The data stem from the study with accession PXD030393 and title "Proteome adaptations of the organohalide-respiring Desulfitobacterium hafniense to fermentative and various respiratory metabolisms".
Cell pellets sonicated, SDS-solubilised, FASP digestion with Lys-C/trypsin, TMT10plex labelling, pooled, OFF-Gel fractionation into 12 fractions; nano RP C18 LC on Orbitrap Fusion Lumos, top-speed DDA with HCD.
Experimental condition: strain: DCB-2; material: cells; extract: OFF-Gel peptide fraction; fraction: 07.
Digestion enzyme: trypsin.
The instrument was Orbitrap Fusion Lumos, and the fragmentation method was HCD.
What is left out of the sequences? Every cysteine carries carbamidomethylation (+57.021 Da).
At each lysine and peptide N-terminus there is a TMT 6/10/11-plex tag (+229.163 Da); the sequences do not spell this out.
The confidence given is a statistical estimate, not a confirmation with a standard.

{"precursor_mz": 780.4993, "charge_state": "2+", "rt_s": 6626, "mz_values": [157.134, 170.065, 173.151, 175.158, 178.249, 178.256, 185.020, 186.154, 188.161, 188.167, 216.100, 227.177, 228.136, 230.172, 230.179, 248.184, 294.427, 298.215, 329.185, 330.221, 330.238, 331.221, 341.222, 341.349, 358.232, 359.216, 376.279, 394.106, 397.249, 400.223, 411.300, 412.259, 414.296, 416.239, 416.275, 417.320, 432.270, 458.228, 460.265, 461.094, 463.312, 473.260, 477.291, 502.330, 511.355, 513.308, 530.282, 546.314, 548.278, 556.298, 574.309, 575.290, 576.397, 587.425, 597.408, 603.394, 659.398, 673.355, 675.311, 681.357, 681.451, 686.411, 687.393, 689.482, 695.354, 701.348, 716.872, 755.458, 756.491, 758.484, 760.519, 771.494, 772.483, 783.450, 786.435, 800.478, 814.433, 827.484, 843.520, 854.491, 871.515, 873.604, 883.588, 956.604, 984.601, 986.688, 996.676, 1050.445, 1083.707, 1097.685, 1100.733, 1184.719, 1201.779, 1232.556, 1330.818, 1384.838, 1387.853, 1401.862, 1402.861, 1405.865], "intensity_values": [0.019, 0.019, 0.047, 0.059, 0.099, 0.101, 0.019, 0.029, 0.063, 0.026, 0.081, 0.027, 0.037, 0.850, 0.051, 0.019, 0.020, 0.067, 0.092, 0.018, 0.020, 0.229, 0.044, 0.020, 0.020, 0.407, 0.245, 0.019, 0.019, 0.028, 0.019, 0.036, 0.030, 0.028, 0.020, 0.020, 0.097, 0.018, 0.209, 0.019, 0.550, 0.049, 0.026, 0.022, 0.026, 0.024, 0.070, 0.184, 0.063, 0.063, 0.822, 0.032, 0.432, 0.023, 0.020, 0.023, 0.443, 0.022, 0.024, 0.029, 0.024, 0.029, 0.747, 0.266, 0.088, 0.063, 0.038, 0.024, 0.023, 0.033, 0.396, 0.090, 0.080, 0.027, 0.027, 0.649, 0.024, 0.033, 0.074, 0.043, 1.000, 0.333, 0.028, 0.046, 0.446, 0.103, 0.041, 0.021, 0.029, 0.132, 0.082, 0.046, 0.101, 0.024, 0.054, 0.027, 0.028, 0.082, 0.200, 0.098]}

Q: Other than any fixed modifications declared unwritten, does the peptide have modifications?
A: No, there is none to report.

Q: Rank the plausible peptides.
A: ETNILAIISK (99%)

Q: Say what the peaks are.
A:
- 216.100: internal TN
- 227.177: internal IL
- 228.136: internal NI
- 230.172: whole tag
- 298.215: internal ILA
- 329.185: internal TNI
- 331.221: a1
- 341.222: internal NIL
- 359.216: b1
- 376.279: y1
- 411.300: internal ILAI
- 412.259: internal NILA
- 432.270: a2
- 460.265: b2
- 463.312: y2
- 546.314: a3
- 556.298: b3-H2O
- 574.309: b3
- 576.397: y3
- 659.398: a4
- 687.393: b4
- 689.482: y4
- 760.519: y5
- 771.494: prec-H2O 2+
- 772.483: a5
- 783.450: b5-NH3
- 800.478: b5
- 843.520: a6
- 854.491: b6-NH3
- 871.515: b6
- 873.604: y6
- 956.604: a7
- 984.601: b7
- 986.688: y7
- 1083.707: y8-NH3
- 1097.685: b8
- 1100.733: y8
- 1184.719: b9
- 1201.779: y9

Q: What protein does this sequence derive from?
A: Thioredoxin (Dhaf_0807, B8FWY4), residues 241 to 250.